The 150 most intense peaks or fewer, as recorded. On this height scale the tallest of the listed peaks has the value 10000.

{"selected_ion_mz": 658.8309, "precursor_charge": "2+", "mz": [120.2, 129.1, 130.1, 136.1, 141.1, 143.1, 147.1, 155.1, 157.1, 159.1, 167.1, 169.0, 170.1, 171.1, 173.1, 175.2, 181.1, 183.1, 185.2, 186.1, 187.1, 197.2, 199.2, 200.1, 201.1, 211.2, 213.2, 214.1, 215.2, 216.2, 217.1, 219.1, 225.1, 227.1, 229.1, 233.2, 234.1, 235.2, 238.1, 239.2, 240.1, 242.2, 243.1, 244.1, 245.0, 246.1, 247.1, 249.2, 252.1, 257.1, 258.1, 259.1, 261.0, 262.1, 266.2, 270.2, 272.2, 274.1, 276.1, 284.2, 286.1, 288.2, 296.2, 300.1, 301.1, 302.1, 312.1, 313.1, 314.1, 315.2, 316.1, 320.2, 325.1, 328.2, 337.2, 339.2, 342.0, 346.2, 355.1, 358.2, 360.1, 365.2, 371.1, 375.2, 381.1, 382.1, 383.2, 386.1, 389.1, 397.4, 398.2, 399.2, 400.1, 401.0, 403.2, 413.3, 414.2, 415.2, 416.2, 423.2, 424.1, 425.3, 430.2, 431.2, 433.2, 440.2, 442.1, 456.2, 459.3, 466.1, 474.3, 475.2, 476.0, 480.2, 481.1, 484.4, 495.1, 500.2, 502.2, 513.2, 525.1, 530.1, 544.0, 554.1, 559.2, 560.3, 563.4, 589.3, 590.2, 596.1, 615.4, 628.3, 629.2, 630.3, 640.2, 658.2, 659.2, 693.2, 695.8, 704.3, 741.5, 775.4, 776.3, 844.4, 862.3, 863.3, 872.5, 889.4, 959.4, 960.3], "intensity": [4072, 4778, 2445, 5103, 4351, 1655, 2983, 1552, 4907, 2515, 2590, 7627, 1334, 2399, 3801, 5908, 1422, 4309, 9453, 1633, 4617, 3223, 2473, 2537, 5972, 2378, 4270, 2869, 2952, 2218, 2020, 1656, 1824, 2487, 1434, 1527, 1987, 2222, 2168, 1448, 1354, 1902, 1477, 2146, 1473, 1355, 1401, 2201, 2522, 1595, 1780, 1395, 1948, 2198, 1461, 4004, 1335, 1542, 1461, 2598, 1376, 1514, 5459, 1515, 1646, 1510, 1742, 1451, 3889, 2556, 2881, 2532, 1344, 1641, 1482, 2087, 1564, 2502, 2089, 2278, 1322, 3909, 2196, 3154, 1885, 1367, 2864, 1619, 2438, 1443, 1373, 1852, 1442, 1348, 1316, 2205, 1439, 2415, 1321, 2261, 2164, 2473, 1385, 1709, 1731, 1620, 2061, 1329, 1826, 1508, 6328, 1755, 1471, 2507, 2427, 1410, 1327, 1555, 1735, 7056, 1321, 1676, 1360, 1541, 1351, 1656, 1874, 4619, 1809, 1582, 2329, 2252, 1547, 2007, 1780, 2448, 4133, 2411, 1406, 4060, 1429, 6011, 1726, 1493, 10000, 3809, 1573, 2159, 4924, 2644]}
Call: (-nh3)-QVFPSADDVSIR (confidence 99%)
Chemical formula: C58H89N15O20; Share of listed intensity explained: 22%; Cleavages seen: 10 of 11; Protein match: BEN domain-containing protein 6 (Bend6, Q6PFX2); Residues: 242-253; Organism: Mus musculus; Residues the ladder does not order: Q1-V2
Assigned peaks: 175.2 (y1) | 288.2 (y2) | 375.2 (y3) | 474.3 (y4) | 589.3 (y5) | 704.3 (y6) | 775.4 (y7) | 862.3 (y8) | 959.4 (y9) | 211.2 (b2) | 358.2 (b3) | 157.1 (y1-H2O) | 270.2 (y2-H2O) | 183.1 (a2) | 120.2 (F immonium) | 475.2 (y4 iso1) | 590.2 (y5 iso1) | 776.3 (y7 iso1) | 863.3 (y8 iso1) | 960.3 (y9 iso1)

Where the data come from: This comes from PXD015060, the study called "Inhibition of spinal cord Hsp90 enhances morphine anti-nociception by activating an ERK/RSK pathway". The sample under study is from Mus musculus. Sample conditions: material: spinal cord lysate; extract: SDS-PAGE gel slice, in-gel trypsin digest. Data acquired on Orbitrap Fusion Lumos. Fragment masses are of low resolution, good to about 0.5 m/z.